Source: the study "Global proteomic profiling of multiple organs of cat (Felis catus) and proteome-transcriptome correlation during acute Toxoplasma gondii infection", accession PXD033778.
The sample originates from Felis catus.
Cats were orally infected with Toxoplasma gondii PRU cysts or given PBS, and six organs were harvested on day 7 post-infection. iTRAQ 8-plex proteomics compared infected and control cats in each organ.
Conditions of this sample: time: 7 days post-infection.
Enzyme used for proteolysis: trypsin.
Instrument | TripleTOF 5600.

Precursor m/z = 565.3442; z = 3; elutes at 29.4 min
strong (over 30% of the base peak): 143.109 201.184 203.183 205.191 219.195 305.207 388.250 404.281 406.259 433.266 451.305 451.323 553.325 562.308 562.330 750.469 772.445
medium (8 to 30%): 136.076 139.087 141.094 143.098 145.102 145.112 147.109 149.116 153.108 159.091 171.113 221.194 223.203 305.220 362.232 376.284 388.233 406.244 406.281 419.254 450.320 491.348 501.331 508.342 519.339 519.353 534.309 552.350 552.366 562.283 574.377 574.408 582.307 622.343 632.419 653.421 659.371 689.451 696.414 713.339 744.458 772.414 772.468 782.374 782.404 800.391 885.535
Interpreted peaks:
* 433.266 = b1
* 451.323 = y1
* 534.309 = a2
* 552.366 = y2
* 562.308 = b2
* 659.371 = b3
* 696.414 = y4
* 744.458 = a4
* 772.445 = b4
* 885.535 = b5
Leading candidate: (itraq8)-QEPLLIGSTK(itraq8)
Assignment confidence: near certain
Calculated monoisotopic mass: 1693.0235 Da
Mass error: -7.5 ppm
Matched intensity: 24%
Bonds covered: 8 of 9
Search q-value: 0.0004
Protein's organism: Felis catus
Residues whose order the peaks leave open: G7-S8